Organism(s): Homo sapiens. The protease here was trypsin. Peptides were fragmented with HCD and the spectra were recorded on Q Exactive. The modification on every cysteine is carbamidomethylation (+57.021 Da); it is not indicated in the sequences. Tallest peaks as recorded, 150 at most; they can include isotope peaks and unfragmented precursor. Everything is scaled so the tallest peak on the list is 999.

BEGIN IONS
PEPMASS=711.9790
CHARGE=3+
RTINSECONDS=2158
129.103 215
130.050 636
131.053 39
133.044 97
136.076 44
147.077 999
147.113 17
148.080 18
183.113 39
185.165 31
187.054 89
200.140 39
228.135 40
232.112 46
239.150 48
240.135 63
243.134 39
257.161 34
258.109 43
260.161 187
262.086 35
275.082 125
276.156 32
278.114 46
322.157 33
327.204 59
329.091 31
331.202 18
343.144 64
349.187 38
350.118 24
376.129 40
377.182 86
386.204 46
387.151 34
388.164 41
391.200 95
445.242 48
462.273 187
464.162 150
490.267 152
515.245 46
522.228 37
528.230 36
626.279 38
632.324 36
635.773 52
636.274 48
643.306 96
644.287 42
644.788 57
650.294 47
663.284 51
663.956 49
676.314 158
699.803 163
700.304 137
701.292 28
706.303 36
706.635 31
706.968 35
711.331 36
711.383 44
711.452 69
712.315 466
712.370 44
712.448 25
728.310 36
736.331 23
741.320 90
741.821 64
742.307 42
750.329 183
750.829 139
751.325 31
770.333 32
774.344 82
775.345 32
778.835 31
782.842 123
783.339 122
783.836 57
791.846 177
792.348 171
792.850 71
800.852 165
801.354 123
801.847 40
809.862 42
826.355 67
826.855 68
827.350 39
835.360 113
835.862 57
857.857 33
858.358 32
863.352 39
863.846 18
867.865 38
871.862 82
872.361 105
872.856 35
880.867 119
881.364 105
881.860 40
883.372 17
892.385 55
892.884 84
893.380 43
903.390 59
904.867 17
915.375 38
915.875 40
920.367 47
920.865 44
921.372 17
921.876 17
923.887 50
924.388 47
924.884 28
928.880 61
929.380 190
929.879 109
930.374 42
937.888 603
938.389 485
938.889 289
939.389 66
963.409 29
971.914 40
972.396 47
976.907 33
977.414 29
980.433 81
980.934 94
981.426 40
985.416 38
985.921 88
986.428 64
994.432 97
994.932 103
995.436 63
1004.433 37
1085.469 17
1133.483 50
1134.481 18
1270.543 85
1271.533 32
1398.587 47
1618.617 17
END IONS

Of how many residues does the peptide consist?
It contains 17 residues.

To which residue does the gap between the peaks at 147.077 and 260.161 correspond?
The step is 113.084; leucine or isoleucine (L/I) has residue mass 113.084 and matches it.

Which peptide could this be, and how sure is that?
#1 KQEEQMETEHQTTCNLQ (confidence 99%)

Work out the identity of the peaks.
130.050 = y1-NH3, 131.053 = y1-NH3 13C, 133.044 = immonium C(cam), 147.077 = y1, 148.080 = y1 13C, 200.140 = NL-CO internal, 228.135 = NL internal, 239.150 = b2-H2O, 240.135 = b2-NH3, 243.134 = y2-NH3, 257.161 = b2, 258.109 = QE internal, 260.161 = y2, 262.086 = TC internal, 275.082 = CN internal, 322.157 = b5 2+, 376.129 = TCN internal, 386.204 = b3, 387.151 = QEE internal, 388.164 = CNL internal, 515.245 = b4, 626.279 = b5-NH3, 635.773 = b10 2+, 636.274 = b10 2+ 13C, 643.306 = b5, 699.803 = b11 2+, 700.304 = b11 2+ 13C, 706.303 = precursor-NH3 3+, 706.635 = precursor-NH3 3+ 13C, 706.968 = precursor-NH3 3+ 13C2, 736.331 = y6, 741.320 = b12-H2O 2+, 741.821 = b12-H2O 2+ 13C, 750.329 = b12 2+, 750.829 = b12 2+ 13C, 751.325 = b12 2+ 13C2, 774.344 = b6, 775.345 = b6 13C, 791.846 = b13-H2O 2+, 792.348 = b13-H2O 2+ 13C, 792.850 = b13-H2O 2+ 13C2, 800.852 = b13 2+, 801.354 = b13 2+ 13C, 871.862 = b14-H2O 2+, 872.361 = b14-NH3 2+, 872.856 = b14-NH3 2+ 13C, 880.867 = b14 2+, 881.364 = b14 2+ 13C, 881.860 = b14 2+ 13C2, 903.390 = b7, 928.880 = b15-H2O 2+, 929.380 = b15-NH3 2+, 929.879 = b15-NH3 2+ 13C, 930.374 = b15-NH3 2+ 13C2, 937.888 = b15 2+, 938.389 = b15 2+ 13C, 938.889 = b15 2+ 13C2, 939.389 = b15 2+ 13C3, 985.416 = b16-H2O 2+, 985.921 = b16-NH3 2+, 986.428 = b16-NH3 2+ 13C, 994.432 = b16 2+, 994.932 = b16 2+ 13C, 995.436 = b16 2+ 13C2, 1004.433 = b8, 1133.483 = b9, 1134.481 = b9 13C, 1270.543 = b10, 1398.587 = b11

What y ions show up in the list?
y1, y2 and y6.